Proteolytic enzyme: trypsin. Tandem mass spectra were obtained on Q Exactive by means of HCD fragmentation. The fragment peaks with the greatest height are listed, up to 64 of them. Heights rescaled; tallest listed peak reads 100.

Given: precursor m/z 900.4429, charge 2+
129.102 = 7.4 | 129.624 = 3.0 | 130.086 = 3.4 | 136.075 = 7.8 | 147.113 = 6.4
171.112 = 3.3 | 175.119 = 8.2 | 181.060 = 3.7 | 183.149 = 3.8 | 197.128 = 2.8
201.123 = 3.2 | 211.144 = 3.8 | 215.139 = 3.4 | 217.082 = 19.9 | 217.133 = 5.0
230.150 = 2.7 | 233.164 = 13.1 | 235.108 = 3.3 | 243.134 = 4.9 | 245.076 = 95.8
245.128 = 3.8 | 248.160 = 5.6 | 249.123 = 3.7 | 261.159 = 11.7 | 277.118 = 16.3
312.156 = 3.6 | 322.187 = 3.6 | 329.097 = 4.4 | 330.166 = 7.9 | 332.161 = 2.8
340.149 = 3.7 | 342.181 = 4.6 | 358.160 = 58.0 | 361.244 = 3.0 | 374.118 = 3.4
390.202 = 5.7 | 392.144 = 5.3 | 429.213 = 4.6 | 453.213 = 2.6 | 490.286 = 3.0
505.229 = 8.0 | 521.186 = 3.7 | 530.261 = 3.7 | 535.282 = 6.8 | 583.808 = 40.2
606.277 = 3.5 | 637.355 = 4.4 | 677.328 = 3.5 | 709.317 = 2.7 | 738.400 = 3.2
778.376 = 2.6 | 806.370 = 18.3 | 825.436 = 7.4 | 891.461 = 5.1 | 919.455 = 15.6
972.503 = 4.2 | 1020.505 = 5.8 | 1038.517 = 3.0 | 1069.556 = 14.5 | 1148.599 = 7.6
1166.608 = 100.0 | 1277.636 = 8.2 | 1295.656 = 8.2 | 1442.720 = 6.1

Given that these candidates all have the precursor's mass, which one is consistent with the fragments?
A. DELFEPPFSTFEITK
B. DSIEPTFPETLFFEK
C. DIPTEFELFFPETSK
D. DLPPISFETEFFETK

A fits best. Matching the b and y ions to the spectrum gives 17 for A, 1 for B, 1 for C and 2 for D.

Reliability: 99%
Annotation: y1-H2O (129.10), y1-NH3 (130.09), y1 (147.11), IT-H2O internal (197.13), IT internal (215.14), a2 (217.08), PF-CO internal (217.13), y2-H2O (230.15), LF-CO internal (233.16), FS internal (235.11), EL internal (243.13), b2 (245.08), PF internal (245.13), y2 (248.16), TF internal (249.12), LF internal (261.16), FE internal (277.12), a3 (330.17), PFS internal (332.16), b3-H2O (340.15), PPF internal (342.18), b3 (358.16), y3 (361.24), ELF internal (390.20), PPFS internal (429.21), y4 (490.29), b4 (505.23), PPFST internal (530.26), y9 2+ (535.28), y10 2+ (583.81), y5 (637.36), PPFSTF internal (677.33), PFSTFE internal (709.32), y6 (738.40), y7 (825.44), y8 (972.50), y9 (1069.56), y10-H2O (1148.60), y10 (1166.61), y11-H2O (1277.64), y11 (1295.66), y12 (1442.72)